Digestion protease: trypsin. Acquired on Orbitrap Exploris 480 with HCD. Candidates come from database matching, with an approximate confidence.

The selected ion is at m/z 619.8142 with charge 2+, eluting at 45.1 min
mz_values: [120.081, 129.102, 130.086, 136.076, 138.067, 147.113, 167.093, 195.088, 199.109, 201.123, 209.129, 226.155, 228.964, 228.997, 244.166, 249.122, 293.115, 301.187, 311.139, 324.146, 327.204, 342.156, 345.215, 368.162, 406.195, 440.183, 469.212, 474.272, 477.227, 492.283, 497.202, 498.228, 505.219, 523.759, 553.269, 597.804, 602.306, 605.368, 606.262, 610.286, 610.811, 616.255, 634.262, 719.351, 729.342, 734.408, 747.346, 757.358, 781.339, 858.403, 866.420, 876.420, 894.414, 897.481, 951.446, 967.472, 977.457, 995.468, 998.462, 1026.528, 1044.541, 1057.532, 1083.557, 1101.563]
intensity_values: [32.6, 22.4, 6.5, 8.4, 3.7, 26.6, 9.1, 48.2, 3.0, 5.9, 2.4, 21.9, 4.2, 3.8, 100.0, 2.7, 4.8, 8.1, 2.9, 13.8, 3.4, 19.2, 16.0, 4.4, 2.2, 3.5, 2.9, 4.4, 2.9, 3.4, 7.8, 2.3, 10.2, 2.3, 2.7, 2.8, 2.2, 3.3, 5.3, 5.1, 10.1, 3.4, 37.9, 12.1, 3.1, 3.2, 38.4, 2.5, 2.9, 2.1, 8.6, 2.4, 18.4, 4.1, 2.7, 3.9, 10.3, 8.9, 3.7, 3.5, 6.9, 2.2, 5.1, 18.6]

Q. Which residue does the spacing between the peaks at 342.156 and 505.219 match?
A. gap=163.063; residue=tyrosine (Y); residue mass=163.063

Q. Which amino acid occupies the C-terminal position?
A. Lysine (K).

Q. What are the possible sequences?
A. HGFYEIFTPK (99%)

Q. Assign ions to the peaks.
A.
244.166 y2
195.088 b2
747.346 b6
634.262 b5
120.081 immonium F
147.113 y1
129.102 y1-H2O
226.155 y2-H2O
342.156 b3
1101.563 y9
894.414 b7
345.215 y3
324.146 b3-H2O
719.351 a6
977.457 b8-H2O
505.219 b4
610.811 p-H2O++
167.093 a2
995.468 b8
866.420 a7
136.076 immonium Y
497.202 internal GFYE
1044.541 y8
130.086 y1-NH3
1083.557 y9-H2O
293.115 internal YE
474.272 y4-H2O
368.162 internal GFY
967.472 a8
1026.528 y8-H2O
440.183 internal FYE
327.204 y3-H2O
616.255 b5-H2O
492.283 y4
605.368 y5
734.408 y6
729.342 b6-H2O
199.109 internal TP
477.227 a4
311.139 internal FY
249.122 internal FT
553.269 internal FYEI
406.195 internal YEI

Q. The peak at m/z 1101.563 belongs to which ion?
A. The peak at m/z 1101.563 is y9: the last 9 residues (GFYEIFTPK), charge 1+.

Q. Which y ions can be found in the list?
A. y1, y2, y3, y4, y5, y6, y8 and y9.

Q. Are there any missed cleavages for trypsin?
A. It has none.